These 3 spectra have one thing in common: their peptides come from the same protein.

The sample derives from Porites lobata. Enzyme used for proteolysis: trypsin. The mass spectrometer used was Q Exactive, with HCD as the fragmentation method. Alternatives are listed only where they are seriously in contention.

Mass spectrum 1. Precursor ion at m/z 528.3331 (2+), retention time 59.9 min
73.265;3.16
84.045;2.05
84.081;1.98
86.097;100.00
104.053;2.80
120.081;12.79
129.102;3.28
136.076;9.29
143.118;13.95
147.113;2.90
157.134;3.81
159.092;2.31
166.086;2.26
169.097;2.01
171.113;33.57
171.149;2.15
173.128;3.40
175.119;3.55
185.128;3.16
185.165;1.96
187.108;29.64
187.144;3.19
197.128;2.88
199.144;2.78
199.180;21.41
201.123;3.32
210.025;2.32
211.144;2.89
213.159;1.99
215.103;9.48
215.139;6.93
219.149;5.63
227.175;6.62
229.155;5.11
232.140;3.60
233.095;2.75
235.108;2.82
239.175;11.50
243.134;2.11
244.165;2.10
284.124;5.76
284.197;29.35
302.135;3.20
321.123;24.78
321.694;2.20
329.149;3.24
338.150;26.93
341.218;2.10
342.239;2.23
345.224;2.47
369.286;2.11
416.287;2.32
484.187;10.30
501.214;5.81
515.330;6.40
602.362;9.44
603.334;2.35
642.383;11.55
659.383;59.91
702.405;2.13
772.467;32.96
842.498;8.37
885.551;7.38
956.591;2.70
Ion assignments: 175.12 is y1+; 232.14 is y2+; 345.22 is y3+; 515.33 is y5+; 602.36 is y6+; 659.38 is y7+; 772.47 is y8+; 885.55 is y9+; 956.59 is y10+; 171.11 is b2+; 284.20 is b3+; 143.12 is a2+; 157.13 is internal AI-CO; 185.13 is internal AI; 199.18 is internal II-CO; 227.18 is internal II; 341.22 is internal GLIG; 86.10 is immonium L/I
Candidates:
- VAIIGSGLIGR | 0.99

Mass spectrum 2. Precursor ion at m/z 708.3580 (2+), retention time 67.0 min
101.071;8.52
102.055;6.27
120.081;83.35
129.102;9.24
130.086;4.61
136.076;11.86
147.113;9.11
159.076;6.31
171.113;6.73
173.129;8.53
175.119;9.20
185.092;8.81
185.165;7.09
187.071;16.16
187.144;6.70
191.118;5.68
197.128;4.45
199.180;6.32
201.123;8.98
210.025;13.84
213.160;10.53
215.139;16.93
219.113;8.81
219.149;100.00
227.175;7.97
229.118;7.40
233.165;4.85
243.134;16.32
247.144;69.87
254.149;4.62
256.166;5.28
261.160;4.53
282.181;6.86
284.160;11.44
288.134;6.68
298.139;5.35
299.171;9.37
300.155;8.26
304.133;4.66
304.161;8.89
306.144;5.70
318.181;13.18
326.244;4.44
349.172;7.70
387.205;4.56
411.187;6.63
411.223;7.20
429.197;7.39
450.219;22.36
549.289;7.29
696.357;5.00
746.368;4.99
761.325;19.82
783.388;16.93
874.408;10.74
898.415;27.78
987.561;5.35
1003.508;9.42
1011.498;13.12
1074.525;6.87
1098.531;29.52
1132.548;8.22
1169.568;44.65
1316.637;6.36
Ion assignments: 147.11 is y1+; 349.17 is y3+; 450.22 is y4+; 549.29 is y5+; 696.36 is y6+; 783.39 is y7+; 898.42 is y8+; 1011.50 is y9+; 1098.53 is y10+; 1169.57 is y11+; 1316.64 is y12+; 247.14 is b2+; 318.18 is b3+; 129.10 is y1-H2O+; 130.09 is y1-NH3+; 387.21 is b4-H2O+; 219.15 is a2+; 159.08 is internal AS; 173.13 is internal SL-CO; 191.12 is internal FA-CO; 201.12 is internal SL; 219.11 is internal FA; 229.12 is internal LD; 288.13 is internal FAS-H2O; 306.14 is internal FAS; 120.08 is immonium F
Candidates:
- VFASLDSFVTSDK | 0.99

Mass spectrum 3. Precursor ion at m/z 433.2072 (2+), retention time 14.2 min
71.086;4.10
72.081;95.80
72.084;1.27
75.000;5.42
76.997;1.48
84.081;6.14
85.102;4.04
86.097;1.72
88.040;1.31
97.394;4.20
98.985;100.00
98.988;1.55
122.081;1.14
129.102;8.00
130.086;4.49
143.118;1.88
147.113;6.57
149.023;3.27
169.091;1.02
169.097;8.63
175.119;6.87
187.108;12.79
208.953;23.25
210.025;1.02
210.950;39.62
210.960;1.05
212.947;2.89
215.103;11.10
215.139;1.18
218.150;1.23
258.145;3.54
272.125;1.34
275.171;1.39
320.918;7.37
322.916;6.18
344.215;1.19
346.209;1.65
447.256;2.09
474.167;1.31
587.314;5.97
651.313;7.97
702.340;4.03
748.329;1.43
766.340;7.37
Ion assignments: 147.11 is y1+; 275.17 is y2+; 346.21 is y3+; 447.26 is y4+; 651.31 is y6+; 766.34 is y7+; 215.10 is b2+; 272.13 is b3+; 129.10 is y1-H2O+; 130.09 is y1-NH3+; 258.15 is y2-NH3+; 587.31 is y6-CH4SO+; 702.34 is y7-CH4SO+; 748.33 is y7-H2O+; 187.11 is a2+; 72.08 is immonium V; 84.08 is immonium K-NH3; 88.04 is immonium D
Candidates:
- VDGM[Oxidation]TAQK | 0.99

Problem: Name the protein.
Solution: L-gulonate 3-dehydrogenase (PLOB_00048518, A0ABN8PVL2).

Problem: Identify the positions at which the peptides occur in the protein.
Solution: VAIIGSGLIGR (11-21), VDGMTAQK (66-73), VFASLDSFVTSDK (108-120).

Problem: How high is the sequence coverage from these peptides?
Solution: 32 of 381 residues, which is 8%.